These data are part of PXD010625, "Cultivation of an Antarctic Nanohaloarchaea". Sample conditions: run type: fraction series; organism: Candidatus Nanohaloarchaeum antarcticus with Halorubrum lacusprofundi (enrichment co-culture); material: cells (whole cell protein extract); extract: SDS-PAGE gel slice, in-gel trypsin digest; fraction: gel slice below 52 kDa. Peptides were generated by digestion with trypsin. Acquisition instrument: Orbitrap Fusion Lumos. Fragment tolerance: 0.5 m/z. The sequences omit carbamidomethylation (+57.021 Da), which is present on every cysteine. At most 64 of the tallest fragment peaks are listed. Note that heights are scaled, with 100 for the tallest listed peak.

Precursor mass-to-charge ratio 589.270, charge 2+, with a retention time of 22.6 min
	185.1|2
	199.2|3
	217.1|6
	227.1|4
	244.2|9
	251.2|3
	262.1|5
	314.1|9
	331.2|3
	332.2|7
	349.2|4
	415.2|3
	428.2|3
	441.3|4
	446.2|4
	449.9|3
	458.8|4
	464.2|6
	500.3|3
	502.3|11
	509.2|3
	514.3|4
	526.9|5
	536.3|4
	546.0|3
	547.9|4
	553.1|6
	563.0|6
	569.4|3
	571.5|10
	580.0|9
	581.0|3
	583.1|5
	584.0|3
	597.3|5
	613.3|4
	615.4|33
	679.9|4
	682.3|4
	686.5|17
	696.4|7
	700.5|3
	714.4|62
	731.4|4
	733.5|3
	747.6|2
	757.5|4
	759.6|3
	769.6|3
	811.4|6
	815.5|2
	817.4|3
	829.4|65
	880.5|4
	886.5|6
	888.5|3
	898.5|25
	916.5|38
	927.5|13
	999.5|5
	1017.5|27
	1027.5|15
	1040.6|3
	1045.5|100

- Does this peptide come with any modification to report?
  No, none to report.

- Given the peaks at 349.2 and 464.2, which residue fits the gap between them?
  A residue mass of 115.0, that of aspartate (D), matches the observed gap of 115.0.

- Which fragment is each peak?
  262.1 [y(2) +EN], 349.2 [y(3) +S], 464.2 [y(4) +D], 502.3 [b(4)], 615.4 [b(5) +L], 714.4 [b(6) +V], 829.4 [b(7) +D], 916.5 [b(8) +S], 1045.5 [b(9) +E], 244.2 [y(2)-H2O], 331.2 [y(3)-H2O], 332.2 [y(3)-NH3], 446.2 [y(4)-H2O], 597.3 [b(5)-H2O], 696.4 [b(6)-H2O], 811.4 [b(7)-H2O], 898.5 [b(8)-H2O], 1027.5 [b(9)-H2O], 686.5 [a(6)], 888.5 [a(8)], 1017.5 [a(9)], 580.0 [p-H2O 2+]

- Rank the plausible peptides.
  ERSELVDSEN (0.99)

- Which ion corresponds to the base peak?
  For m/z 1045.5, the assignment is b(9): the first 9 residues (ERSELVDSE), charge 1+.